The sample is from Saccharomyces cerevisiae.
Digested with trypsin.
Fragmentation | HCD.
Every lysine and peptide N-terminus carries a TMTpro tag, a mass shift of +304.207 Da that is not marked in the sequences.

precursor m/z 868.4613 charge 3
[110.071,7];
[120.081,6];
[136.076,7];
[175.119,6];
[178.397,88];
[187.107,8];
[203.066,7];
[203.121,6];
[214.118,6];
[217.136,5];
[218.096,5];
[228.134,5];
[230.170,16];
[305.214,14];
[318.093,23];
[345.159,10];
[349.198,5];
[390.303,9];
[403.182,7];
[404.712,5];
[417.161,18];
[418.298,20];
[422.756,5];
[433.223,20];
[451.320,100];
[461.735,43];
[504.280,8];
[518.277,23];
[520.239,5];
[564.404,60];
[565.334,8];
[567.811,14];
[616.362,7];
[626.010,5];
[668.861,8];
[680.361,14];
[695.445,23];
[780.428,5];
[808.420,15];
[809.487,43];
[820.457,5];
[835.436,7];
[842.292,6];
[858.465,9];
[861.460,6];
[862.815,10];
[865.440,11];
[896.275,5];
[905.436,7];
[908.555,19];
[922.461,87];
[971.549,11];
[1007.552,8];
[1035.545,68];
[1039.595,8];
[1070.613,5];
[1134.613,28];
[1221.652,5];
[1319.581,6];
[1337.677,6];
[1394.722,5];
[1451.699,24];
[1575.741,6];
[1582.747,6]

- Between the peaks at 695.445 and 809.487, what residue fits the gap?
  The gap comes to 114.042. The residue that fits is asparagine (N), residue mass 114.043.

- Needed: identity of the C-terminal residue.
  Lysine, K.

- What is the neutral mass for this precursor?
  The neutral mass is 2602.362 Da, from (m/z − 1.00728) × 3.

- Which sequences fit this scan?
  * IM[Oxidation]DQGGLVSDDIMVNMIK - 99%

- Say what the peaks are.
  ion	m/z
y1	451.320
b6	922.461
b7	1035.545
y2	564.404
y4	809.487
b8	1134.613
b11	1451.699
y3	695.445
SDD internal	318.093
b1	418.298
y5	908.555
VSDD internal	417.161
b4	808.420
tag ion	305.214
b3	680.361
b7-CH4SO	971.549
b5	865.440
MVN internal	345.159
b6-CH4SO	858.465
a1	390.303
a7	1007.552
y6	1039.595
b2	565.334
VS internal	187.107
b3-CH4SO	616.362
SD internal	203.066
b6-NH3	905.436
VN internal	214.118
y13-NH3++	861.460
GGL internal	228.134
a4	780.428
b8-CH4SO	1070.613
b9	1221.652

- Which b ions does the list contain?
  b1, b2, b3, b4, b5, b6, b7, b8, b9 and b11.

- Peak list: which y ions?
  y1, y2, y3, y4, y5 and y6.

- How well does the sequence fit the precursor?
  The error is -1.7 ppm relative to the theoretical m/z of 868.4628.